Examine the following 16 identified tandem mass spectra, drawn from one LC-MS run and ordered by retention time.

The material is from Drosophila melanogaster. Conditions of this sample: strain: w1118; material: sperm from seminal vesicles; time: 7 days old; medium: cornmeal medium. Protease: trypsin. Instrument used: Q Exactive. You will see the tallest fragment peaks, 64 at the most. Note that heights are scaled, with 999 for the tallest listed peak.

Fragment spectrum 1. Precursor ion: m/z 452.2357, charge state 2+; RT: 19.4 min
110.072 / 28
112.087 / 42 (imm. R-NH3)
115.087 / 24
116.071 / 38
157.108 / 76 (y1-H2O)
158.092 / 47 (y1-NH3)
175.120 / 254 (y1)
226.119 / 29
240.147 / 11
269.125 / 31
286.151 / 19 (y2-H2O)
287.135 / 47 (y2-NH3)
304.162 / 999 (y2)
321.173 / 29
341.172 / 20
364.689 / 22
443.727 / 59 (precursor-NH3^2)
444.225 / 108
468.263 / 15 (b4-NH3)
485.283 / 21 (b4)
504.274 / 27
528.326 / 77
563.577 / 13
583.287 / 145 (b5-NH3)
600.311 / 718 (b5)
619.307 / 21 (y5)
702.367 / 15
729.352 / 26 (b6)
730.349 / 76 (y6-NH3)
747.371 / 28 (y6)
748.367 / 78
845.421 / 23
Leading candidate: RQVTDER
Match probability: 99%
Next best: none close
Chemical formula: C35H62N14O14; Share of listed intensity explained: 82%

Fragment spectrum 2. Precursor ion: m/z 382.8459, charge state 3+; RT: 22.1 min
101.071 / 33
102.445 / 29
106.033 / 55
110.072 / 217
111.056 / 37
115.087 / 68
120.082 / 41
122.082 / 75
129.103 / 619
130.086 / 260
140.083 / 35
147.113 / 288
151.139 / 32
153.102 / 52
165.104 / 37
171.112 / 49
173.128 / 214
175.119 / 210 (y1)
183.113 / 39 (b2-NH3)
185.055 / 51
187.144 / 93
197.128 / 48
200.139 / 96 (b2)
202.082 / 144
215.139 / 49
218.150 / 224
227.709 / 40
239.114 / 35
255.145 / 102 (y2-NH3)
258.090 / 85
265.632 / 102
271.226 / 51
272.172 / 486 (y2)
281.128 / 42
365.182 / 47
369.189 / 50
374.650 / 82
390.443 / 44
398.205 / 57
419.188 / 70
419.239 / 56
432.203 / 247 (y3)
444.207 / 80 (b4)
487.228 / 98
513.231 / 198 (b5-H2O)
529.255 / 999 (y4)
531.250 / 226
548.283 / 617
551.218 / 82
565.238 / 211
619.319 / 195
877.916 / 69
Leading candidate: KAEDSSPC[Carbamidomethyl]PR
Match probability: 99%
Next best: none close
Chemical formula: C45H75N15O18S; Share of listed intensity explained: 33%

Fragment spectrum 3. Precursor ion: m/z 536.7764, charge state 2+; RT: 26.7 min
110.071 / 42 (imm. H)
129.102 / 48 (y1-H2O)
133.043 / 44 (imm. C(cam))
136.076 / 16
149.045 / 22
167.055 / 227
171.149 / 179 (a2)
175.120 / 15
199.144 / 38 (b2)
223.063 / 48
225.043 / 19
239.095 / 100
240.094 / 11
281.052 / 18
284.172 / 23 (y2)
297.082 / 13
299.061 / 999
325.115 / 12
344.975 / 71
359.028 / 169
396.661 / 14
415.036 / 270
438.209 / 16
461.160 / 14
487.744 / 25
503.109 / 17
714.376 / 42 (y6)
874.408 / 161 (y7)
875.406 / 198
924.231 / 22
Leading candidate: VVC[Carbamidomethyl]SETLHK
Match probability: 90%
Next best: none close
Chemical formula: C45H77N13O15S; Share of listed intensity explained: 20%

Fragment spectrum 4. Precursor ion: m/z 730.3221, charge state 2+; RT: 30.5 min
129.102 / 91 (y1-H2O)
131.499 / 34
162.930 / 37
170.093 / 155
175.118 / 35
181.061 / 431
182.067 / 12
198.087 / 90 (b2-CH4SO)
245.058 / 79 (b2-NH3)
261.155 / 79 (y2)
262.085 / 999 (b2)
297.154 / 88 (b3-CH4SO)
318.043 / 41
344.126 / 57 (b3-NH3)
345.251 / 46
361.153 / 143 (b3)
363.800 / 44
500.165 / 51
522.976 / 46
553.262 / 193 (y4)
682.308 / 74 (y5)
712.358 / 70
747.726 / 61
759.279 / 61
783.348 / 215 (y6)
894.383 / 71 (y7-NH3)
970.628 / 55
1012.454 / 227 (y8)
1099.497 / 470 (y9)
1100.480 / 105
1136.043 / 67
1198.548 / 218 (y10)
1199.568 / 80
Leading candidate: NM[Oxidation]VSTQTEYENK
Match probability: 99%
Next best: none close
Chemical formula: C59H94N16O25S; Share of listed intensity explained: 68%

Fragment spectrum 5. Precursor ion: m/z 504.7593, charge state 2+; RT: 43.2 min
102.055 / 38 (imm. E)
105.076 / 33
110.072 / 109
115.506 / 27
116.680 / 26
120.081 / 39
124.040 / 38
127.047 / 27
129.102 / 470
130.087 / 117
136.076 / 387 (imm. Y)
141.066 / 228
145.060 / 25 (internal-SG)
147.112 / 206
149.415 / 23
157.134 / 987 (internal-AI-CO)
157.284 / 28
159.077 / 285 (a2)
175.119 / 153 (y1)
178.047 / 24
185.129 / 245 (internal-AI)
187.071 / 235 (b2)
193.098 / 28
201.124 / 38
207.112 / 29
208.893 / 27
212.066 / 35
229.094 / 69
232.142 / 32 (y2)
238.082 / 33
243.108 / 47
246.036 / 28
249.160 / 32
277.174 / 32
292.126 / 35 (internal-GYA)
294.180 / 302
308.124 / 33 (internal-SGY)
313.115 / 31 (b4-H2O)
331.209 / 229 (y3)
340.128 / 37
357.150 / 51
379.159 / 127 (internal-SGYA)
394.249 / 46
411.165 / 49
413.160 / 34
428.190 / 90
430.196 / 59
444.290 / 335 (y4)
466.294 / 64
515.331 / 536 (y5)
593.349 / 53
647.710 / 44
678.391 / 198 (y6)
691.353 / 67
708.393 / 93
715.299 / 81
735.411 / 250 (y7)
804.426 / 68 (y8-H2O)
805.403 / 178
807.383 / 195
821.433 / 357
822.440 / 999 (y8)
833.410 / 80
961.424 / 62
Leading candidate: GESGYAIVGR
Match probability: 99%
Next best: none close
Chemical formula: C43H69N13O15; Share of listed intensity explained: 58%

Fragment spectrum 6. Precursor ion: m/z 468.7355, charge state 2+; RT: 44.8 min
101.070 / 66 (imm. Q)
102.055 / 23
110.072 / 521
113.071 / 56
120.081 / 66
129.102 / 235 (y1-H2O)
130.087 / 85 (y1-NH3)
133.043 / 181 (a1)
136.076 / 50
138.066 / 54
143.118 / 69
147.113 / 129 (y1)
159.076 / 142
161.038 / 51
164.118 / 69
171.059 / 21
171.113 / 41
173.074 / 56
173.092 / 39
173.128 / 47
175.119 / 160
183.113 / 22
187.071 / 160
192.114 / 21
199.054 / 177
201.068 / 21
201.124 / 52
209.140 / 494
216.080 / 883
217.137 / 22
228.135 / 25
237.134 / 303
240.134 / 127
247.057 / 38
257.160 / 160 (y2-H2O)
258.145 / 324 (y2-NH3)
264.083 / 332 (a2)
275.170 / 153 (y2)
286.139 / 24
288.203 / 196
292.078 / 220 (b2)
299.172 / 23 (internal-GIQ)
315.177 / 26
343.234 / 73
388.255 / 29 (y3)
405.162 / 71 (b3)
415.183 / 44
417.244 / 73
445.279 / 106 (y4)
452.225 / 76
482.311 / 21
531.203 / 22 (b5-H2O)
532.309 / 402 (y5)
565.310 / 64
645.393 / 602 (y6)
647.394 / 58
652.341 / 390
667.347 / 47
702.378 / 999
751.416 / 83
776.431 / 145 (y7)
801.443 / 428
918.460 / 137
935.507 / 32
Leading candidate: C[Carbamidomethyl]MLSGIQK
Match probability: 99%
Next best: none close
Chemical formula: C38H69N11O12S2; Share of listed intensity explained: 33%

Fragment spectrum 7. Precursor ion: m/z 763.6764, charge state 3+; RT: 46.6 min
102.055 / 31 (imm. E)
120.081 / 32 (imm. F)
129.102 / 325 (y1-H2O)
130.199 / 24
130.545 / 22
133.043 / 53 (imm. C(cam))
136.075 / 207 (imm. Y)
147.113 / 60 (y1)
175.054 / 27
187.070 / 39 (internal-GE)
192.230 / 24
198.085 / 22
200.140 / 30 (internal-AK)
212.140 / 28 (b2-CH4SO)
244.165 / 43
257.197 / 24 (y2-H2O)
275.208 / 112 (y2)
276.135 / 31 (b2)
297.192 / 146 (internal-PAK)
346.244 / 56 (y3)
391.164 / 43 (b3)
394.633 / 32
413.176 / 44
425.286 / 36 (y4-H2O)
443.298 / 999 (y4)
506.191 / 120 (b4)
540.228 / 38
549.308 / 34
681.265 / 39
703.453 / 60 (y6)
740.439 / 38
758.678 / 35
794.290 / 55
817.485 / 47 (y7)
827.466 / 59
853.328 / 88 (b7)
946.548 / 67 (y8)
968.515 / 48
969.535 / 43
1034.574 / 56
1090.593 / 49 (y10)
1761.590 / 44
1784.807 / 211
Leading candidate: M[Oxidation]KDDPSYGEC[Carbamidomethyl]GSENFIPAKK
Match probability: 99%
Next best: none close
Chemical formula: C97H149N25O35S2; Share of listed intensity explained: 74%

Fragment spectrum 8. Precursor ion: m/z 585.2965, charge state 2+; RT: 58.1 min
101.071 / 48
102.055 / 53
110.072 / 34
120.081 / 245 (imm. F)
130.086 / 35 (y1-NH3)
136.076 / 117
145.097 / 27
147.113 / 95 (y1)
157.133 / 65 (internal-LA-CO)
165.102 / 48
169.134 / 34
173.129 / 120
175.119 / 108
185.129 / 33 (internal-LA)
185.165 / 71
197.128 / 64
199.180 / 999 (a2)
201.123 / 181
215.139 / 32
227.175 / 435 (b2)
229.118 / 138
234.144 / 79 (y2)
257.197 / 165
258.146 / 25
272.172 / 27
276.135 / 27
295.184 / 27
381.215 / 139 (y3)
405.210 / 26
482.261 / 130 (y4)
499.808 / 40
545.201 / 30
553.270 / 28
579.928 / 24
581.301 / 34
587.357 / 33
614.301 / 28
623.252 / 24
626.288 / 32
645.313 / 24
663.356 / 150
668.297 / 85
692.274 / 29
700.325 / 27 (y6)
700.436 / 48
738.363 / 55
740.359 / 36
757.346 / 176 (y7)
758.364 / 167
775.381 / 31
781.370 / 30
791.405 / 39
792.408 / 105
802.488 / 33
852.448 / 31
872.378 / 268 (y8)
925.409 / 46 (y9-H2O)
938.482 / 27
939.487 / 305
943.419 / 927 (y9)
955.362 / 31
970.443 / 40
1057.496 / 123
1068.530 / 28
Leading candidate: LLADGSMTFSK
Match probability: 99%
Next best: none close
Chemical formula: C51H84N12O17S; Share of listed intensity explained: 55%

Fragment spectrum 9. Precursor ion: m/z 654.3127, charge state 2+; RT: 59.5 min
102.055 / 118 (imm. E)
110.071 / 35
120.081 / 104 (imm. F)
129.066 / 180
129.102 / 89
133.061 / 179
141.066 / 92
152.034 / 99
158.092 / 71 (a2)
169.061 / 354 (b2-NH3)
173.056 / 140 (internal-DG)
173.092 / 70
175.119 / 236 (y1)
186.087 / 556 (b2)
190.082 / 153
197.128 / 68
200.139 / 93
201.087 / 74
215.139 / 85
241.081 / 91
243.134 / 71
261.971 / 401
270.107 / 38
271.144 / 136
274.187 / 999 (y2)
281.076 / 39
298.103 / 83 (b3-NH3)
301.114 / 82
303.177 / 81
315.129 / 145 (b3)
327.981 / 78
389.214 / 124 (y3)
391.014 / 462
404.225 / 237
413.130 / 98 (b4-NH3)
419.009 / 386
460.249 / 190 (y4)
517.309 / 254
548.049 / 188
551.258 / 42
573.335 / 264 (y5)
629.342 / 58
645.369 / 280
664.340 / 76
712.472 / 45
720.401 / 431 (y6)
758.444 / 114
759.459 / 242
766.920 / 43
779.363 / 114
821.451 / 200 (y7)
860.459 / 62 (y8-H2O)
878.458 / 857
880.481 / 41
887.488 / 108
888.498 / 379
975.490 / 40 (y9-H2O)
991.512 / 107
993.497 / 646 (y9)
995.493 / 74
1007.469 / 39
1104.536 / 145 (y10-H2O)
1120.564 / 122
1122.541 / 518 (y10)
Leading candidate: GQEDGTFLADVR
Match probability: 99%
Next best: none close
Chemical formula: C55H86N16O21; Share of listed intensity explained: 46%

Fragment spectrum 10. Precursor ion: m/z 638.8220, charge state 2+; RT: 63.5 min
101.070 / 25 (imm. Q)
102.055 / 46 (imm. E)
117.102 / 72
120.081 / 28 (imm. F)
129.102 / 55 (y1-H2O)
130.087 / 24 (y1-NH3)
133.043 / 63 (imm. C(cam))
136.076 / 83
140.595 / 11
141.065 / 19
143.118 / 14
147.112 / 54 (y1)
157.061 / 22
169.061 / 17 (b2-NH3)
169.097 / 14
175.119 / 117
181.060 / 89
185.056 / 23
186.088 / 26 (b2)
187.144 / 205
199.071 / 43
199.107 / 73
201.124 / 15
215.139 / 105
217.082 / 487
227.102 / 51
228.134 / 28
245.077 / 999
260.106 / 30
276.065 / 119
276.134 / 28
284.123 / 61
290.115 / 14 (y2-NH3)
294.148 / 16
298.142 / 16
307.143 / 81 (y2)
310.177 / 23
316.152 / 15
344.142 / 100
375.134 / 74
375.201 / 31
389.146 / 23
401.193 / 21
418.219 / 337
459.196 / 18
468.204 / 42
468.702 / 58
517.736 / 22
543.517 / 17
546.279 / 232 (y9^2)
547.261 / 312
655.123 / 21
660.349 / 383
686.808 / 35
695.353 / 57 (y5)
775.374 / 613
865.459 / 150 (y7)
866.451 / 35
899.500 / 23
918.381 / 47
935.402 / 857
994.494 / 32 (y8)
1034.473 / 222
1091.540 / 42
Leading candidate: ANPEGLFQIC[Carbamidomethyl]K
Match probability: 90%
Next best: none close
Chemical formula: C56H89N15O17S; Share of listed intensity explained: 13%
Likely also present: DEVC[Carbamidomethyl]DIEGWR (2+, m/z 639.77): y1 175.119, b2 245.077, b3 344.142, y3 418.219, y4 547.261, y5 660.349, y6 775.374, y7 935.402, y8 1034.473

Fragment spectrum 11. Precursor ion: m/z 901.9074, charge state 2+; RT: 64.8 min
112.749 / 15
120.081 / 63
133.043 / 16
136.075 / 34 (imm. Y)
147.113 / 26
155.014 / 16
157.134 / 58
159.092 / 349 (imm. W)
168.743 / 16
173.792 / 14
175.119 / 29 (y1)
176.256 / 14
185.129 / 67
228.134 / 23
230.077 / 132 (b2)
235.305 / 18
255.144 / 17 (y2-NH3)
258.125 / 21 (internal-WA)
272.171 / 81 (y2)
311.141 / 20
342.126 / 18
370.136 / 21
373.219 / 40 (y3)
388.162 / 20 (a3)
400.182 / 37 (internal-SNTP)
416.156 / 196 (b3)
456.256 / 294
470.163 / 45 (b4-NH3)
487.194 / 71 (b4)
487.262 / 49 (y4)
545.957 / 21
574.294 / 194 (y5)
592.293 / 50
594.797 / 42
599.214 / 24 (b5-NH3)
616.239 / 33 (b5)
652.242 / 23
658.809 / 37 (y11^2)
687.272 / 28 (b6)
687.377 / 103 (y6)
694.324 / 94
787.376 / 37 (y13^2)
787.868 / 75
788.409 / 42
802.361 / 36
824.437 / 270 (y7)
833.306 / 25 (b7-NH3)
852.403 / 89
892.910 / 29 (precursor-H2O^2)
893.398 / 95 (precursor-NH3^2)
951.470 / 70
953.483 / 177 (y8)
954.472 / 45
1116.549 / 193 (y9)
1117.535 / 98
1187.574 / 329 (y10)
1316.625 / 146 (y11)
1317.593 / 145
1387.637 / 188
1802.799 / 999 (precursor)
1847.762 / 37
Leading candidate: DNWAEAYEHLSNTPR
Match probability: 99%
Next best: none close
Chemical formula: C78H111N23O27; Share of listed intensity explained: 69%

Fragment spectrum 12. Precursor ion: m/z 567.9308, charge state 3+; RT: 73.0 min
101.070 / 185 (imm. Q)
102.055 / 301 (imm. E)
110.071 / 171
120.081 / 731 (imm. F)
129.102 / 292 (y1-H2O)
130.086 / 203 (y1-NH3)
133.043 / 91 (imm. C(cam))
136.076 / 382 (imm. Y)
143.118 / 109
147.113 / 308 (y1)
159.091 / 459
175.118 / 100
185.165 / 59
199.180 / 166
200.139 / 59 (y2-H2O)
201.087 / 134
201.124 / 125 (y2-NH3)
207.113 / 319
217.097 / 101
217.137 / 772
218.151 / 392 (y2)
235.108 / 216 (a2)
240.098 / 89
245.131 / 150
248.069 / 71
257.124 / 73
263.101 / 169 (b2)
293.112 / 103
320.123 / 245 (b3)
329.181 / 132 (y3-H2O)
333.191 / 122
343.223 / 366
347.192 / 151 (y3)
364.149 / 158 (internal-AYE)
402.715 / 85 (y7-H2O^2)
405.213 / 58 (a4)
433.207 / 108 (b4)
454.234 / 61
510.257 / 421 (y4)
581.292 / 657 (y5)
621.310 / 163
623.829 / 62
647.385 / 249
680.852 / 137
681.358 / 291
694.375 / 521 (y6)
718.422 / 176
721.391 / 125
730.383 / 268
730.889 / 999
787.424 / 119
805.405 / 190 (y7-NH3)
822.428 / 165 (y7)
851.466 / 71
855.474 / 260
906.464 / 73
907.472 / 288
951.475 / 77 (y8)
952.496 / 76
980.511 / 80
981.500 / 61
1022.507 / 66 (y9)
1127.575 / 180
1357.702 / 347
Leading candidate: FDGLSC[Carbamidomethyl]AEQLAYEAK
Match probability: 99%
Next best: none close
Chemical formula: C74H112N18O26S; Share of listed intensity explained: 47%

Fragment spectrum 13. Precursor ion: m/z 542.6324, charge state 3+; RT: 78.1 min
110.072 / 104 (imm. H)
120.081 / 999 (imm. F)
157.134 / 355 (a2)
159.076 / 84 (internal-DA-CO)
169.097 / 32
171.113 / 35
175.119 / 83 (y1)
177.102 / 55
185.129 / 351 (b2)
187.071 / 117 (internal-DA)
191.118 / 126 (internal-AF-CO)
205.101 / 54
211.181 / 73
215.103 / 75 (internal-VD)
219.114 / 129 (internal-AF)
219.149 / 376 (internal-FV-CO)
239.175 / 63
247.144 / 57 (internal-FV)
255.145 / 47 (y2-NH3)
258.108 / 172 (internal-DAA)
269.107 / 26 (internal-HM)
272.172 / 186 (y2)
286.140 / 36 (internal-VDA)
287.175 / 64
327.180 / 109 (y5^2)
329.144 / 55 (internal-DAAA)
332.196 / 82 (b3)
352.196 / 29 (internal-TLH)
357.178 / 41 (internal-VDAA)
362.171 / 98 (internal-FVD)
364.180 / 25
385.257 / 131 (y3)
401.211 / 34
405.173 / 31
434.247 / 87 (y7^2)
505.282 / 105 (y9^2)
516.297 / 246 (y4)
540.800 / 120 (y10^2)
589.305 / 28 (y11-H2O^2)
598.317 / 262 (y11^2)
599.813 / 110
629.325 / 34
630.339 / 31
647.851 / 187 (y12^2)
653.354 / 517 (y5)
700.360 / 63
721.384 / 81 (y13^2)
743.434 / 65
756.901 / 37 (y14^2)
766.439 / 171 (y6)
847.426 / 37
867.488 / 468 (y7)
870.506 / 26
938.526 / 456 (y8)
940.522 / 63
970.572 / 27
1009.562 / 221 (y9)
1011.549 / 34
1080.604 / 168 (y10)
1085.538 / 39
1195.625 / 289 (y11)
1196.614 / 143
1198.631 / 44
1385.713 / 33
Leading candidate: IAFVDAAATLHMLPR
Match probability: 99%
Next best: none close
Chemical formula: C74H120N20O19S; Share of listed intensity explained: 86%

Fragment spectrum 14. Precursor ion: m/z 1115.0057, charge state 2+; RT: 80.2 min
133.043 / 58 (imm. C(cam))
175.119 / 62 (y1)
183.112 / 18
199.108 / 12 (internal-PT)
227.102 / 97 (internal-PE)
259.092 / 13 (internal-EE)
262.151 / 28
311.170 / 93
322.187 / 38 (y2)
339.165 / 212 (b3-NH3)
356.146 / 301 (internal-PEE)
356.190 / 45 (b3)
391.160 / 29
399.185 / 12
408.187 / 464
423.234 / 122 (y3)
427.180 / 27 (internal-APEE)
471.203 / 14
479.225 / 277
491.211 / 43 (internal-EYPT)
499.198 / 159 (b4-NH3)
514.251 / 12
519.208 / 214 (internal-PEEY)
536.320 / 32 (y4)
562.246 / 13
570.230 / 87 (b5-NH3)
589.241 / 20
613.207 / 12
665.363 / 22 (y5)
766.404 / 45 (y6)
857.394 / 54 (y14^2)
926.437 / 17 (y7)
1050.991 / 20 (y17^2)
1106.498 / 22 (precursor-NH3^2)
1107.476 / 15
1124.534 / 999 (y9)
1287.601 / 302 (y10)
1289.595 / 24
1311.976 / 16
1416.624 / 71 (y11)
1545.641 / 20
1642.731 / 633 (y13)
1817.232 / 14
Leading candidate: QNLC[Carbamidomethyl]APEEYPTC[Carbamidomethyl]TEITFR
Match probability: 99%
Next best: none close
Chemical formula: C95H145N25O33S2; Share of listed intensity explained: 77%

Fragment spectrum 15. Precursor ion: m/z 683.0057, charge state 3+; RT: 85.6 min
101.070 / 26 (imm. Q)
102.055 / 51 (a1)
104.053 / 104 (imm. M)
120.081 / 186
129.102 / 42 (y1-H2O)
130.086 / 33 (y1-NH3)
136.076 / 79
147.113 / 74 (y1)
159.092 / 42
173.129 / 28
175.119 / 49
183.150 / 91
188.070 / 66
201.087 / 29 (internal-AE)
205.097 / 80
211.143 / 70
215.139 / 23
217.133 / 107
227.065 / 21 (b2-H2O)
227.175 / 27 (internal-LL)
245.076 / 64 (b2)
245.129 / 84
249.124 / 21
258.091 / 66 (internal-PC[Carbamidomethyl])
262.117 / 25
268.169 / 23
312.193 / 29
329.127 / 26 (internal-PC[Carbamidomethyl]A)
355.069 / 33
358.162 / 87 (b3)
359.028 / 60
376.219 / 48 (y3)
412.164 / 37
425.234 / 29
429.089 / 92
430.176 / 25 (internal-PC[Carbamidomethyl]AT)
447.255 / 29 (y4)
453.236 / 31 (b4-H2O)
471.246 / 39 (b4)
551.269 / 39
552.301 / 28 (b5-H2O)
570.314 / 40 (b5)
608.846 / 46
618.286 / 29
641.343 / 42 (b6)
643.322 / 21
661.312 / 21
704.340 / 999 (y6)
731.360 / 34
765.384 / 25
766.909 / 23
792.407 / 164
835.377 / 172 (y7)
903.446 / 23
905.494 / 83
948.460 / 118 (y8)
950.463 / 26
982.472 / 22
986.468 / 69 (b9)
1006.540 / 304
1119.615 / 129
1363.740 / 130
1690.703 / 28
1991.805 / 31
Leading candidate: EDLLVAETDILMPC[Carbamidomethyl]ATQK
Match probability: 99%
Next best: none close
Chemical formula: C87H147N21O31S2; Share of listed intensity explained: 48%

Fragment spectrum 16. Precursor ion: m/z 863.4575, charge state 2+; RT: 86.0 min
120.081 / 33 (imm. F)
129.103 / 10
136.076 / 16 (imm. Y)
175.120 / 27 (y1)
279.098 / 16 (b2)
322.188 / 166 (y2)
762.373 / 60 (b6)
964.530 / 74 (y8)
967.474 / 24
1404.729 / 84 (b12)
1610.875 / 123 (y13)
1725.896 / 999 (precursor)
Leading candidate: DYVLRDPLLFGDFR
Match probability: 90%
Next best: none close
Chemical formula: C81H120N20O22; Share of listed intensity explained: 98%